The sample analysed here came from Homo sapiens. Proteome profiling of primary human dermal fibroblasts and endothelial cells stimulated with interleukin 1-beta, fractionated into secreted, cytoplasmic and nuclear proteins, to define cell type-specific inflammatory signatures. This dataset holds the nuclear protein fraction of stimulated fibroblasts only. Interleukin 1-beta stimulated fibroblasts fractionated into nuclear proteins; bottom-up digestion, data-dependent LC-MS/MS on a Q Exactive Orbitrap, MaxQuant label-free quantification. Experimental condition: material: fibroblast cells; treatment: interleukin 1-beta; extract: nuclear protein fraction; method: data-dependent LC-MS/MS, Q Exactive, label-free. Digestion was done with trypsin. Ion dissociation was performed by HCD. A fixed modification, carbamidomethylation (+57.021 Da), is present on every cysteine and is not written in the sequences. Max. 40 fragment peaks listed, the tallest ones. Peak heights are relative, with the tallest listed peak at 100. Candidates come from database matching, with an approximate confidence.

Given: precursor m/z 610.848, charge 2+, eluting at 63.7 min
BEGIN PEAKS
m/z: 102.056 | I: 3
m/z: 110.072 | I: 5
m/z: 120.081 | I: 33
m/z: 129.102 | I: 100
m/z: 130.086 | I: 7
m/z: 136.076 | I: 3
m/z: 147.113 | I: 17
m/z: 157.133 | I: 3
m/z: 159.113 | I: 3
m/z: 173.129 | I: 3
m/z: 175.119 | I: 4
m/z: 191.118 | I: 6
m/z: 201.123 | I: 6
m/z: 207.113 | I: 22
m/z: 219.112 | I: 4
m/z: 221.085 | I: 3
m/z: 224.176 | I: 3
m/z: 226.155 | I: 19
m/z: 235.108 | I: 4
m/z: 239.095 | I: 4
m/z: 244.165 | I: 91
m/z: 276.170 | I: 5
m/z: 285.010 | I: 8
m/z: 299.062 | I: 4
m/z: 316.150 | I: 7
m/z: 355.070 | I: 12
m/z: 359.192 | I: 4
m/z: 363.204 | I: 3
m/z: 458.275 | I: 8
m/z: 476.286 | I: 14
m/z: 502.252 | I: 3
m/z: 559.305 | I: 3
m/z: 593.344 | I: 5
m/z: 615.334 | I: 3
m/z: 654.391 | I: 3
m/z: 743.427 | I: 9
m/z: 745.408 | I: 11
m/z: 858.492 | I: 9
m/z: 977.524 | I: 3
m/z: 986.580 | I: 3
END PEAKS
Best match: SFKLSVTVDPK
Reliability: firm
PTMs: none
Matched intensity: 81%
Measured neutral mass: 1219.681 Da
Labelled peaks:
m/z 147.11: y1
m/z 244.17: y2
m/z 359.19: y3
m/z 559.31: y5
m/z 745.41: y7
m/z 858.49: y8
m/z 986.58: y9
m/z 235.11: b2
m/z 363.20: b3
m/z 476.29: b4
m/z 977.52: b9
m/z 129.10: y1-H2O
m/z 130.09: y1-NH3
m/z 226.16: y2-H2O
m/z 458.28: b4-H2O
m/z 207.11: a2
m/z 173.13: int LS-CO
m/z 201.12: int LS
m/z 276.17: int FK
m/z 316.15: int TVD
m/z 120.08: imm F